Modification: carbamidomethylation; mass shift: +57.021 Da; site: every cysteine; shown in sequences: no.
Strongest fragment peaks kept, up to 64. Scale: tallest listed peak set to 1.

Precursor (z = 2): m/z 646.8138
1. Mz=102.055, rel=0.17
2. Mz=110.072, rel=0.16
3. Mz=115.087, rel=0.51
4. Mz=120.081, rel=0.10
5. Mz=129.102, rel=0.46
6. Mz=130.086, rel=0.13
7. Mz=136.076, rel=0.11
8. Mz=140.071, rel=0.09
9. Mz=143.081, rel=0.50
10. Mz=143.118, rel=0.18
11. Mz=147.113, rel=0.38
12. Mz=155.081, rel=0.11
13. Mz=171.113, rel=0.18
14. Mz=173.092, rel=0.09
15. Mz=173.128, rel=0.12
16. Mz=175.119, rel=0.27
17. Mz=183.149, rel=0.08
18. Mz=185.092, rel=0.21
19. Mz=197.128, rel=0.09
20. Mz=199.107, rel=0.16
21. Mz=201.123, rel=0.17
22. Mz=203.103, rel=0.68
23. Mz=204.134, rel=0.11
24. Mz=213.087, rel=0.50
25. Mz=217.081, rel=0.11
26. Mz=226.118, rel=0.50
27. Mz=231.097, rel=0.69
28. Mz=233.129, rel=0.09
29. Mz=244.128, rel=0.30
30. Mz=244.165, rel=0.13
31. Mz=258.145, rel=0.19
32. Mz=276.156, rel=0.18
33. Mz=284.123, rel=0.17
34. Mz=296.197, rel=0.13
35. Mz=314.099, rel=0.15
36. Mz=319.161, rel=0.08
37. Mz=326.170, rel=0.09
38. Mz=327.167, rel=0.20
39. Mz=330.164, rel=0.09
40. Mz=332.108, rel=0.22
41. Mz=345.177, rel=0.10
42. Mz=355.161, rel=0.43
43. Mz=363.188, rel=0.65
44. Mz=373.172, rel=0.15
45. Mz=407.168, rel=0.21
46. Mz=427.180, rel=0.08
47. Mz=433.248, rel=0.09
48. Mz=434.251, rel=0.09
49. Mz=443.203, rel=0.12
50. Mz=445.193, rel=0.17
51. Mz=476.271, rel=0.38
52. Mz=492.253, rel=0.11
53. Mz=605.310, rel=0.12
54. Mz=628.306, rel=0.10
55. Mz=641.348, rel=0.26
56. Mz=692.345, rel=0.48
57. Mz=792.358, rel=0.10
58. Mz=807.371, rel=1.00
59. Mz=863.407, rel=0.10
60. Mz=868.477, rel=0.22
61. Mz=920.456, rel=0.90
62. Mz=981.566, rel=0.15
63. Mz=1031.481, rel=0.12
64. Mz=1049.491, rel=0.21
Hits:
- AATEIDSELSEK 99%
Modifications: none
Formula: C53H89N13O24
Theoretical neutral mass: 1291.6143 Da
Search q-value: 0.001
Protein match: Regulatory protein suaprga1 (NCU06086, Q7S486)
Residues: 55-66
Taxon: Neurospora crassa
Termini: one end was not made by the enzyme
Residues whose order the peaks leave open: none
Marked peaks: 102.06 immonium E; 115.09 a2+; 129.10 y1-H2O+; 130.09 y1-NH3+; 143.08 b2+; 147.11 y1+; 155.08 int. AT-H2O; 173.09 int. AT; 173.13 int. LS-CO; 201.12 int. LS; 203.10 int. TE-CO; 213.09 int. TE-H2O; 217.08 int. SE; 226.12 b3-H2O+; 231.10 int. TE; 244.13 b3+; 258.15 y2-H2O+; 276.16 y2+; 314.10 int. DSE-H2O; 330.16 int. SEL; 332.11 int. DSE; 345.18 y3-H2O+; 355.16 b4-H2O+; 363.19 y3+; 373.17 b4+; 445.19 int. EIDS; 476.27 y4+; 605.31 y5+; 692.35 y6+; 807.37 y7+; 920.46 y8+; 1031.48 y9-H2O+; 1049.49 y9+

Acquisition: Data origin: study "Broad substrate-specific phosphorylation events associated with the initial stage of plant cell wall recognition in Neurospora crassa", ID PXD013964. Organism(s): Neurospora crassa. Sample conditions: strain: FGSC 2489; genotype: wild type; medium: Vogel's salts, pre-grown on 2% sucrose; treatment: glucomannodextrins; dose: 2 mM; time: 2 minute. Proteins were cut into peptides with trypsin. Spectra from Q Exactive.